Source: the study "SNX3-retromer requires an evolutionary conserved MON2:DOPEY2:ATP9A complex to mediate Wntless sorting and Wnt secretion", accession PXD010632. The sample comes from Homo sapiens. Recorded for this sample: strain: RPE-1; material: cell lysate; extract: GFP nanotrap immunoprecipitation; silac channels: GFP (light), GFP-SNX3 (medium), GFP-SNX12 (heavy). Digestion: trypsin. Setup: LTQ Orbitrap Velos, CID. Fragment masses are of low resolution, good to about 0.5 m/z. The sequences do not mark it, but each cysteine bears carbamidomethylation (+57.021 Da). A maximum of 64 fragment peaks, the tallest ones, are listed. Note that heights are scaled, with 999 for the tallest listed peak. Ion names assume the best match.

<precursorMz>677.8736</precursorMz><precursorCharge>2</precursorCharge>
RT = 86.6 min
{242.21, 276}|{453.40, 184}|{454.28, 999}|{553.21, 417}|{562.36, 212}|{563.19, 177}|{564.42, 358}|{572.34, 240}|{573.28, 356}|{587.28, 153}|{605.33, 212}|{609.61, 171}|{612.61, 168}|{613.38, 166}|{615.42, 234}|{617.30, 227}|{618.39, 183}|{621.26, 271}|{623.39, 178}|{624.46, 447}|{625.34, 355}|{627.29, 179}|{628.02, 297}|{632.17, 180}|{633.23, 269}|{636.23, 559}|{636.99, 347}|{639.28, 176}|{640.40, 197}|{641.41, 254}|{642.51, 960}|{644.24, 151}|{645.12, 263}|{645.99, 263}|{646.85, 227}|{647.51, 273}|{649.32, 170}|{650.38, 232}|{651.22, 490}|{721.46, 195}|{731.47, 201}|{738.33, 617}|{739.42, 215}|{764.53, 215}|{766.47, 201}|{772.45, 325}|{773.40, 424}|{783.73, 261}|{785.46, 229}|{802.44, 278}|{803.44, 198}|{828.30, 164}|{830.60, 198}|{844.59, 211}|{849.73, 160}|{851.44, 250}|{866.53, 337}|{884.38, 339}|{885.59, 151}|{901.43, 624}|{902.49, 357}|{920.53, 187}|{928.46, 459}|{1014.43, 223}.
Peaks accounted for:
m/z 454.28: y4
m/z 901.43: b8
m/z 738.33: y7
m/z 624.46: y6
m/z 553.21: y5
m/z 902.49: b8 isotope
m/z 802.44: b7
m/z 242.21: y2
m/z 851.44: y8
m/z 785.46: b7-NH3
m/z 617.30: b5
m/z 1014.43: y9
m/z 739.42: y7 isotope
m/z 731.47: b6
Peptide matches:
- LVQYLNAVPDGR[+10.0083] (0.99)
PTMs: a heavy SILAC label on R12; Molecular formula: C54[13C]6H97N13[15N]4O18; Calculated mass: 1353.7280 Da; Precursor mass error: +3.4 ppm; Share of listed intensity explained: 29%; Bonds covered: 7 of 11; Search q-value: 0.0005; Protein match: Cell migration-inducing and hyaluronan-binding protein (CEMIP, Q8WUJ3); Taxon: Homo sapiens; Precursor neutral mass: 1353.733 Da